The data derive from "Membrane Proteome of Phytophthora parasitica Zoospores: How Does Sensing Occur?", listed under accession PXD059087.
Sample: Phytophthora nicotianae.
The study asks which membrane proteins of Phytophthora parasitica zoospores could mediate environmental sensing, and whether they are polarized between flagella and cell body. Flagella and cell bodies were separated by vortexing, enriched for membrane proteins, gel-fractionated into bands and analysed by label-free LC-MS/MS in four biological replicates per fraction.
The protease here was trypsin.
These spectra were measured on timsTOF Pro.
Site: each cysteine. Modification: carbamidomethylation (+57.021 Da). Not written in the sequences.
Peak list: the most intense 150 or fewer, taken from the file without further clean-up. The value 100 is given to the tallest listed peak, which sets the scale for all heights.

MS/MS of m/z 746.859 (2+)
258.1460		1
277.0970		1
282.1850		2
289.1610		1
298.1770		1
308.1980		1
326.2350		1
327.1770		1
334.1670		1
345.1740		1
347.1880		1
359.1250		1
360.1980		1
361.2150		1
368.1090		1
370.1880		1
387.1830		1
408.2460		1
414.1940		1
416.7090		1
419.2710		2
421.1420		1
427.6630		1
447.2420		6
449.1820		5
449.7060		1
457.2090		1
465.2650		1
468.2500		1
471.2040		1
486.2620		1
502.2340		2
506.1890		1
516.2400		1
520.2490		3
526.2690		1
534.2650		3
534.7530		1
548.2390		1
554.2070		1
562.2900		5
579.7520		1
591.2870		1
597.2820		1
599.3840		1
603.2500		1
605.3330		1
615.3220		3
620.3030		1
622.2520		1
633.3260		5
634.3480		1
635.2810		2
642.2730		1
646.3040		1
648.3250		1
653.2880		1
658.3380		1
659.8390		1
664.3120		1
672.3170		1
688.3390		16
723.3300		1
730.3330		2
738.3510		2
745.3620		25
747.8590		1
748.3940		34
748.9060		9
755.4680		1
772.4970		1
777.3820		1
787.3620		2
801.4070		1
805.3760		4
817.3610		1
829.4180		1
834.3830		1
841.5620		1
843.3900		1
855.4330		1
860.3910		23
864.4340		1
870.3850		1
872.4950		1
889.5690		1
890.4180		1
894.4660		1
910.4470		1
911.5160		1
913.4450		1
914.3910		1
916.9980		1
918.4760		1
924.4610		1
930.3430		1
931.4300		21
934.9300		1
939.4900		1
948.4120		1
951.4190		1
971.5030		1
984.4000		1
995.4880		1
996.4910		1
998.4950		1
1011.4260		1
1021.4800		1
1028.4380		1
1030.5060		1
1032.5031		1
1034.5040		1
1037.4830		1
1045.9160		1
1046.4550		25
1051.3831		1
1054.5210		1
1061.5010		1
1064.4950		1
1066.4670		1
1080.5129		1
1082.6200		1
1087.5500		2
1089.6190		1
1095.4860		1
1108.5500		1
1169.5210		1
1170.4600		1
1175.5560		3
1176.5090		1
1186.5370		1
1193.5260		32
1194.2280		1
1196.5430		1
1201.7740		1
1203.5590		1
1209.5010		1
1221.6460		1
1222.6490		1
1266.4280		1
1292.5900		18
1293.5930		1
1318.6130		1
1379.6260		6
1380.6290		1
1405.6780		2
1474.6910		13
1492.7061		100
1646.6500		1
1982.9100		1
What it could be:
  ISVFDADGPGSSANR	0.99
Calculated monoisotopic mass: 1491.6954 Da
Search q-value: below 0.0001
Observed mass: 1491.703 Da
Order taken from the database: D7-G8, N14-R15
Assignments:
289.1610: y(2)
360.1980: y(3)
534.2650: y(5)
591.2870: y(6)
688.3390: y(7)
860.3910: y(9)
931.4300: y(10)
1046.4550: y(11)
1193.5260: y(12)
1292.5900: y(13)
1379.6260: y(14)
562.2900: b(5)
633.3260: b(6)
805.3760: b(8)
914.3910: y(10)-NH3
457.2090: y(10)-H2O 2+
1028.4380: y(11)-H2O
282.1850: b(3)-H2O
615.3220: b(6)-H2O
787.3620: b(8)-H2O
1186.5370: b(13)-H2O
605.3330: a(6)
777.3820: a(8)
738.3510: p-NH3 2+
1492.7061: p
1293.5930: y(13) M+1
1380.6290: y(14) M+1